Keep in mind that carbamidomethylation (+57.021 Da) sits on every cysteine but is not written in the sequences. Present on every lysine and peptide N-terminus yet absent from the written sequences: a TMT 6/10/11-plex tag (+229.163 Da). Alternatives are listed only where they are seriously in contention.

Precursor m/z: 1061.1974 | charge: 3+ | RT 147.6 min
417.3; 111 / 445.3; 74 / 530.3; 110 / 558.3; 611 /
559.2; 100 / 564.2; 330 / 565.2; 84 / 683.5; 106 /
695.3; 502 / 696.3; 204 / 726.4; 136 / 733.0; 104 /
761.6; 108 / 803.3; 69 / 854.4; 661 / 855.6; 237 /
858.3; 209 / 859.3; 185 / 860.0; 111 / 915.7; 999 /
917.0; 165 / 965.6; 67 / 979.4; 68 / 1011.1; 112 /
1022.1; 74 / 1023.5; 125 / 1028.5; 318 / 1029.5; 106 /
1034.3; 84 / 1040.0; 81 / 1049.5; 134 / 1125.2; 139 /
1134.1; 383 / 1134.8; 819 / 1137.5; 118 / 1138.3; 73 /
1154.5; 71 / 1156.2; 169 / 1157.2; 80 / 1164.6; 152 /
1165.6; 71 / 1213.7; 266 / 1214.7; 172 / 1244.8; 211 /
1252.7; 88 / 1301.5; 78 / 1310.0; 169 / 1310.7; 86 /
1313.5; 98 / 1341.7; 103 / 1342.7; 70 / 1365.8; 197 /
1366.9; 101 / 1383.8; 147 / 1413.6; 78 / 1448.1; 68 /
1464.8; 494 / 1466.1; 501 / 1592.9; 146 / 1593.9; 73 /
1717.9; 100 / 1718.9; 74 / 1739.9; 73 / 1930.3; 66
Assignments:
* 564.2 = y4
* 695.3 = y5 +M
* 858.3 = y6 +Y
* 1028.5 = y8 +IG
* 1213.7 = y10 +GQ
* 1341.7 = y11 +Q
* 1717.9 = y15
* 965.6 = y17++ +IV
* 1023.5 = y18++ +D
* 1164.6 = y20++ +PW
* 445.3 = b3 +TGG
* 558.3 = b4 +I
* 726.4 = b6 +PA
* 854.4 = b7 +Q
* 1137.5 = b9 +PW
* 1252.7 = b10 +D
* 1365.8 = b11 +I
* 683.5 = b11++
* 1464.8 = b12 +V
* 733.0 = b12++
* 761.6 = b13++ +G
* 1592.9 = b14 +A
* 1739.9 = b15 +M(ox)
* 1134.1 = b20++
* 1310.0 = b23++ +GYM
* 1125.2 = b20-H2O++
* 417.3 = y3 or a3
* 559.2 = b4 isotope
* 565.2 = y4 isotope
* 696.3 = y5 isotope
* 855.6 = b7 isotope
* 1029.5 = y8 isotope
* 1138.3 = b9 isotope
* 1214.7 = y10 isotope
* 1342.7 = y11 isotope
* 1366.9 = b11 isotope
* 1593.9 = b14 isotope
* 1718.9 = y15 isotope
Call: TGGIPAQPWDIVGAM(ox)TQGQIGYMFQNR
Match probability: 0.99
Lower-ranked matches: nothing close
Mods: oxidation on M15
Theoretical neutral mass: 3180.5688 Da
Precursor error: +0.5 ppm
Matched intensity: 60%
Cleavages seen: 18 of 26
Organism: Paratrimastix pyriformis
Neutral mass: 3180.570 Da

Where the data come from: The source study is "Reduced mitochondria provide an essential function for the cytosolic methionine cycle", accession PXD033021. The sample was obtained from Paratrimastix pyriformis. Conditions of this sample: material: cells; tmt channels: differential centrifugation subcellular fractions (LOPIT). The protease used was trypsin. Instrument: Orbitrap Fusion; fragmentation: CID. Fragments were measured at unit resolution, so match them within 0.5 m/z.